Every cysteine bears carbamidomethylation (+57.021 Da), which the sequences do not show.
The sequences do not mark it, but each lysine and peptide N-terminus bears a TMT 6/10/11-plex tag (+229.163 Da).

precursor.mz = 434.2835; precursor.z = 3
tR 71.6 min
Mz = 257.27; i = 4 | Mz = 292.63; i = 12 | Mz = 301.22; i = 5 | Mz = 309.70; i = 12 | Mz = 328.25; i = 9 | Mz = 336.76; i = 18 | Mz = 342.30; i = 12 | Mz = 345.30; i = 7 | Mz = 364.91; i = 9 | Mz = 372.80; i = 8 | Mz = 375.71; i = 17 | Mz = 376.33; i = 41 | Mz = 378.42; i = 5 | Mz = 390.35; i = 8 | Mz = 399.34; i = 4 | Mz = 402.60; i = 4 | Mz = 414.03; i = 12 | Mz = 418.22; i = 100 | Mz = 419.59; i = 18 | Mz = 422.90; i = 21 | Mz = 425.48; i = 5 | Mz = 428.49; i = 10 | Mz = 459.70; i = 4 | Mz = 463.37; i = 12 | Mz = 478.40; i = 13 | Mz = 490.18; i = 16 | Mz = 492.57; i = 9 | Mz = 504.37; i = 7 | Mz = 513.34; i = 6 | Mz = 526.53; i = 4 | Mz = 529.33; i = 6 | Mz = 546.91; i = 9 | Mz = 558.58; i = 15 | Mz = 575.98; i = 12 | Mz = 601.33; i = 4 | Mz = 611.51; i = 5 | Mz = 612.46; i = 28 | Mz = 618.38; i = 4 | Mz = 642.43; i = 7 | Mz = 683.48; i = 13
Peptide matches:
1. LIGVANQK: almost certain
Theoretical neutral mass: 1299.8280 Da | Mass error: +0.5 ppm | Cleavages seen: 5 of 7 | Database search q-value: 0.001 | Protein's organism: Homo sapiens | Precursor neutral mass: 1299.829 Da
Ions assigned: 309.70 y3++; 342.30 b5++; 345.30 y4++; 376.33 y1; 399.34 b6++; 463.37 b7++; 504.37 y2; 513.34 b3; 601.33 y3-NH3; 612.46 b4; 618.38 y3; 683.48 b5

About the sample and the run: Organism: Homo sapiens. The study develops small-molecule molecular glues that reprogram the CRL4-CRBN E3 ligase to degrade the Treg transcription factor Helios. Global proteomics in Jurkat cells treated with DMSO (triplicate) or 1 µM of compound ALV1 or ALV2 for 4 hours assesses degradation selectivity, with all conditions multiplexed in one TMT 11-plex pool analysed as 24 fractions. Sample details: run type: fraction series; strain: Jurkat; material: cells; health: T-cell acute lymphoblastic leukemia cell line; time: 4 hours; tmt channels: vehicle (DMSO) x3, ALV1 1 µM, ALV2 1 µM; fraction: 7. Proteolysis: trypsin. MS2 spectra: CID, acquired on Orbitrap Fusion Lumos. Low-resolution MS/MS; allow 0.5 m/z on fragment masses.